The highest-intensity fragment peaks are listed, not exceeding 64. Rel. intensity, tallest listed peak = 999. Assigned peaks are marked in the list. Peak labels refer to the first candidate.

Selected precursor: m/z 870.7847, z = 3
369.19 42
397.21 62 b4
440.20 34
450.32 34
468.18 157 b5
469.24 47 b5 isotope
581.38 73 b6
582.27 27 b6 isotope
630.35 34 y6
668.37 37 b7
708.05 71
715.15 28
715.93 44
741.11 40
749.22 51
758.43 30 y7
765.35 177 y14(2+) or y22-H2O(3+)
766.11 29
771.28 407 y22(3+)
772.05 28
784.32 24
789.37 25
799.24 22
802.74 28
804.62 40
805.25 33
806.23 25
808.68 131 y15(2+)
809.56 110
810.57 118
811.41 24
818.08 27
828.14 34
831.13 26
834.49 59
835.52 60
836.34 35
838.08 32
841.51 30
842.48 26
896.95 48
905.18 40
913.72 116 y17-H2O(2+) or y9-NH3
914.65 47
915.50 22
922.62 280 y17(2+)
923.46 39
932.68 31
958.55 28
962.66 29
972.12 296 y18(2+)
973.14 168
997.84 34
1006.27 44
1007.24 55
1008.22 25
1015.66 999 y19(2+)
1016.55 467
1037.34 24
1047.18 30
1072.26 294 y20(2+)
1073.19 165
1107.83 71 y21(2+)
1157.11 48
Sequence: (pyro)-QSTPALSVQVSDYALHTAKPTVEGK
Assignment confidence: probable, 90%
Other contenders: nothing close
PTMs: cyclisation to pyroglutamate on the N-terminus
Precursor error: -0.5 ppm
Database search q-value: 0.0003
Protein's organism: Trypanosoma cruzi
Order not fixed by the main ion series: Q1-T3, Q9-V10, S11-A18, P20-K25

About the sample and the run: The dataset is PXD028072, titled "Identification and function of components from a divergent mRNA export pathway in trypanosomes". The sample material stems from Trypanosoma cruzi Dm28c. Sample details: strain: Dm28c; genotype: wild type. Cleaved with trypsin. The mass spectrometer was LTQ Orbitrap XL ETD. The fragment scans are low resolution (about ±0.5 m/z).